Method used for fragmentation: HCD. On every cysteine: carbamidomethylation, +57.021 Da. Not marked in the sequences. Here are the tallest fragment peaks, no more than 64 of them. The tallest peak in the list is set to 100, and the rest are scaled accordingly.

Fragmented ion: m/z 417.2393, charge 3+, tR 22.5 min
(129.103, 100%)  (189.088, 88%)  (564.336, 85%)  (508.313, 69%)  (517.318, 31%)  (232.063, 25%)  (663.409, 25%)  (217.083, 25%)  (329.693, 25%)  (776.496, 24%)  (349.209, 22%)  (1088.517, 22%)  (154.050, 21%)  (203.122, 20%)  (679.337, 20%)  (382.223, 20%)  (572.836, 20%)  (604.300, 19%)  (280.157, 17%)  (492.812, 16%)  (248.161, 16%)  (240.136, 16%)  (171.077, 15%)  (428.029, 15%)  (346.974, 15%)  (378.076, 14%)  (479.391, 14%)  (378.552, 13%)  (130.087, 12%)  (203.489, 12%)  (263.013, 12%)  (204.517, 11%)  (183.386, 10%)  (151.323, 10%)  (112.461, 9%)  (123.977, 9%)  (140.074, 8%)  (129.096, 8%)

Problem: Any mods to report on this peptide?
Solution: No reportable modification.

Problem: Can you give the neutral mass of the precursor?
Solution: The neutral mass is 1248.696 Da, from (m/z − 1.00728) × 3.

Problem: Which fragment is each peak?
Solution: 129.103 [y1-H2O]; 130.087 [y1-NH3]; 189.088 [a2]; 217.083 [b2]; 248.161 [y2]; 349.209 [y3]; 508.313 [y9-H2O^2+]; 517.318 [y9^2+]; 564.336 [y5]; 572.836 [y10-H2O^2+]; 663.409 [y6]; 776.496 [y7]

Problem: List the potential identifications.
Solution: SEEKLVSKTTK
Chance of being right: 99%
Alternative assignments: none close

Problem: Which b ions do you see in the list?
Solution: b2.